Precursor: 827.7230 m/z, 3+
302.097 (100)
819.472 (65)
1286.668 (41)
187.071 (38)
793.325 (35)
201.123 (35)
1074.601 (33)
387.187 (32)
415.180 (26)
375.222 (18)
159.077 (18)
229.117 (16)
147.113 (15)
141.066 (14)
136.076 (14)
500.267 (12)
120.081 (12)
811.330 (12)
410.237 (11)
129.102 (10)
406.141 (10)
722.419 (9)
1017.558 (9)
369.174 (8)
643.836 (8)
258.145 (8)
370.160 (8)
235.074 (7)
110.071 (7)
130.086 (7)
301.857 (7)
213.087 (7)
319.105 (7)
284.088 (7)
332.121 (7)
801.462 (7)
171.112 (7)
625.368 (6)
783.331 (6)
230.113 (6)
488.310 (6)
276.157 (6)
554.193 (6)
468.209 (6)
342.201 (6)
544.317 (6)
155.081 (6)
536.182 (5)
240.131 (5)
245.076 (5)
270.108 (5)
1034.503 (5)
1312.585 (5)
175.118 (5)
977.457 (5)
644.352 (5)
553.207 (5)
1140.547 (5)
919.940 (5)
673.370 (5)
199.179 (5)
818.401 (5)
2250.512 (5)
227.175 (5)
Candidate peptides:
- GEDIIDFSM(ox)GNPDGPTPPHIVEK - near certain
Chemical formula: C108H165N27O38S; Cleavages seen: 15 of 22; Neutral mass: 2480.147 Da; Order taken from the database: G1-E2, F7-N11, P12-D13, P15-T16
Fragment matches: y1 +K at 147.113, y2 +E at 276.157, y3 +V at 375.222, y4 +I at 488.310, y5 +H at 625.368, y6 +P at 722.419, y7 +P at 819.472, y7^2 at 410.237, y9 +PT at 1017.558, y10 +G at 1074.601, y12 +PD at 1286.668, y12^2 at 643.836, y17^2 at 919.940, y18^2 +D at 977.457, b2 +GE at 187.071, b3 +D at 302.097, b4 +I at 415.180, y1-H2O at 129.102, y1-NH3 at 130.086, y2-H2O at 258.145, y7-H2O at 801.462, b3-H2O at 284.088, a2 at 159.077, a4 at 387.187, int. GP at 155.081, int. II-CO at 199.179, int. DI-CO at 201.123, int. PD at 213.087, int. II at 227.175, int. DI at 229.117, int. SM(ox) at 235.074, int. ED at 245.076, int. PDG at 270.108, int. M(ox)GN at 319.105, int. DII at 342.201, int. SM(ox)GN at 406.141, int. PDGPT at 468.209, int. PPHIVE at 673.370, immonium H at 110.071, immonium F at 120.081

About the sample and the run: Protease for the digest: trypsin. Acquisition details: instrument Q Exactive, fragmentation HCD.